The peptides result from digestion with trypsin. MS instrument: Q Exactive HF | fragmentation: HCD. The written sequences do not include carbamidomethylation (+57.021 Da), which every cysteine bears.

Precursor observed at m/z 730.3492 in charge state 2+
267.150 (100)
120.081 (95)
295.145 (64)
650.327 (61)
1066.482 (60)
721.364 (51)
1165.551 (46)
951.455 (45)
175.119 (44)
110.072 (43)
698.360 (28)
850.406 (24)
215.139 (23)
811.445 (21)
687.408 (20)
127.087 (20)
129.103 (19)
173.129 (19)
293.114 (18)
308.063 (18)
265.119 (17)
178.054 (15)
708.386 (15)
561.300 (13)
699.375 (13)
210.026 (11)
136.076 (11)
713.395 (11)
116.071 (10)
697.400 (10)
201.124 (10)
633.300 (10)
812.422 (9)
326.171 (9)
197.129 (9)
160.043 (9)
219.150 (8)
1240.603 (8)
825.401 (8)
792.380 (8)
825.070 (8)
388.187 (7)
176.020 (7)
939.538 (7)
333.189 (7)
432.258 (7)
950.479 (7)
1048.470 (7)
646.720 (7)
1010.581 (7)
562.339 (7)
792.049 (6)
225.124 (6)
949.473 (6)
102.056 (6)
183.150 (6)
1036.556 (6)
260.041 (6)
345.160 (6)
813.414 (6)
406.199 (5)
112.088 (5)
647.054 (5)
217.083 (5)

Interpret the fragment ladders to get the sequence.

The uncharged mass of the precursor at m/z 730.3492 (2+) is 1458.684 Da.

y series, read from the C-terminus, beginning at water plus a proton (19.018):
y1 175.119: +156.101 = R
y(n) 650.327: +475.208 = a gap (residues unknown)
y(n) 721.364: +71.037 = A
y(n) 850.406: +129.042 = E
y(n) 951.455: +101.049 = T
y(n) 1066.482: +115.027 = D
y(n) 1165.551: +99.069 = V
Last y ion to whole peptide (MH+): 294.14 = perhaps F + F

That gives <gap 294.14>VDTEA<gap 475.208>R; these steps do not settle the rest.

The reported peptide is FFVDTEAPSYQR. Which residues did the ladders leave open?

Gap 294.14 -> FF (294.137)
Gap 475.208 -> PSYQ (475.207)
Calculated mass 1458.678 Da; observed 1458.684 Da.

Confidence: confident
Assignments: 102.06 (imm. E), 112.09 (imm. R-NH3), 120.08 (imm. F), 136.08 (imm. Y), 175.12 (y(1)), 217.08 (int(DT)), 267.15 (a(2)), 295.15 (b(2)), 633.30 (y(5)-NH3), 650.33 (y(5)), 721.36 (y(6)), 850.41 (y(7)), 951.46 (y(8)), 1048.47 (y(9)-H2O), 1066.48 (y(9)), 1165.55 (y(10))